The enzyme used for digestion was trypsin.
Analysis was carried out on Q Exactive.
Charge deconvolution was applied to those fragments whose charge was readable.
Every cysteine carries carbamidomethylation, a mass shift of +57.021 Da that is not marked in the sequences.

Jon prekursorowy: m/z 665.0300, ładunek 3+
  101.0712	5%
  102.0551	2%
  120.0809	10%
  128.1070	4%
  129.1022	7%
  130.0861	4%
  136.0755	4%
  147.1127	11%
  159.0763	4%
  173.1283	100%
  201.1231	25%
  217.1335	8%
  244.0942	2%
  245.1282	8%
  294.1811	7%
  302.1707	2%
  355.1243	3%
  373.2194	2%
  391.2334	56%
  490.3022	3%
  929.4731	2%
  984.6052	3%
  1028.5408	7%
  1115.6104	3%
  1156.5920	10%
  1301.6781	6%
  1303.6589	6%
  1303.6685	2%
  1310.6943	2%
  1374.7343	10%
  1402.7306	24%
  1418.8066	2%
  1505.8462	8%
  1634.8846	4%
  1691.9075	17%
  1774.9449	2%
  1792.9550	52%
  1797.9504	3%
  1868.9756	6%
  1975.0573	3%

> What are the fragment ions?
101.0712 is immonium Q; 102.0551 is immonium E; 120.0809 is immonium F; 129.1022 is y1-H2O; 130.0861 is y1-NH3; 147.1127 is y1; 159.0763 is TG internal; 173.1283 is a2; 201.1231 is b2; 217.1335 is PF-CO internal; 245.1282 is PF internal; 294.1811 is y2; 302.1707 is b3; 391.2334 is y3; 490.3022 is y4; 1418.8066 is y12; 1505.8462 is y13; 1634.8846 is y14; 1691.9075 is y15; 1774.9449 is y16-H2O; 1792.9550 is y16

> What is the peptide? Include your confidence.
SITGESAVRDIVQFVPFK
ID confidence: 99%
Could also be: n/a

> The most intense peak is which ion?
m/z 173.1283 corresponds to a2, i.e. the first 2 residues (SI), charge 1+, minus CO.

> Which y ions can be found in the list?
y1, y2, y3, y4, y12, y13, y14, y15 and y16.

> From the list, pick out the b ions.
b2 and b3.

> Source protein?
Copine-3 (cpne1, A0A8M2BH47), residues 481 to 498.